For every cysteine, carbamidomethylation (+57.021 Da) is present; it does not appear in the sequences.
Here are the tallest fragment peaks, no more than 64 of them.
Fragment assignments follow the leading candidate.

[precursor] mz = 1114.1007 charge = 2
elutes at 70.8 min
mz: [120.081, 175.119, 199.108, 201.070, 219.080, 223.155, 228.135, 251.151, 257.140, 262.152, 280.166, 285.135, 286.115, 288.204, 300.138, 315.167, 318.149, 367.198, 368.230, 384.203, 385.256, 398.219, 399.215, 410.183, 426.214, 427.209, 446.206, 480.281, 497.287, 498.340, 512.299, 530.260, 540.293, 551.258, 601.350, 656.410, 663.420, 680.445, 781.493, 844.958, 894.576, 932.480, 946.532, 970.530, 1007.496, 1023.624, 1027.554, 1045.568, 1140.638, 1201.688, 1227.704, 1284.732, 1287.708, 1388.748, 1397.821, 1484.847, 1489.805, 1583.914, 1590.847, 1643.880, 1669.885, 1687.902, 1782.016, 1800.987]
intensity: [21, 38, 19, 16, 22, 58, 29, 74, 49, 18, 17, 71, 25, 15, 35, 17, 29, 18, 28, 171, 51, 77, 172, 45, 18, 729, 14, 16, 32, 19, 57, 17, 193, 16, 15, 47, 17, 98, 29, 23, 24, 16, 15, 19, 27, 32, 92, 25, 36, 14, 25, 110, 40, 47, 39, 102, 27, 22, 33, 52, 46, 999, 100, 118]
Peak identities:
y1 +R: 175.119
y2 +L: 288.204
y3 +P: 385.256
y4 +L: 498.340
y6 +SA: 656.410
y9 +GQE: 970.530
y10 +G: 1027.554
y11 +I: 1140.638
y12 +F: 1287.708
y13 +T: 1388.748
y14 +T: 1489.805
y15 +T: 1590.847
y16 +P: 1687.902
y17 +L: 1800.987
b3 +(carb)-VFH: 427.209
b4 +L: 540.293
y3-NH3: 368.230
y16-H2O: 1669.885
a2: 262.152
a3: 399.215
a4: 512.299
int PT: 199.108
int HL-CO: 223.155
int IGG: 228.135
int HL: 251.151
int FH-CO: 257.140
int FH: 285.135
int FHL: 398.219
immonium F: 120.081
Best hit: (carb)-VFHLPTTTFIGGQESALPLR - 0.99
Modified residues: carbamylation on the N-terminus; Elemental formula: C102H159N27O29; Monoisotopic mass: 2226.1797 Da; Mass error: +3.2 ppm; Bonds covered: 14 of 19; From protein: 2-oxoglutarate dehydrogenase complex component E1 (OGDH, Q02218); Position in protein: 185-204; Species: Homo sapiens; Order not shown by the fragments: V1-H3, G12-E14, S15-A16

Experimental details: Sample from Homo sapiens. Sample conditions: clinical group: histologically normal; time: adult; material: CD4+ T cells; extract: basic reversed-phase peptide fractionation; method: basic reversed-phase fractionation, LTQ Orbitrap Elite; fraction: 02. The proteins had been digested by trypsin. Which fragmentation method? HCD.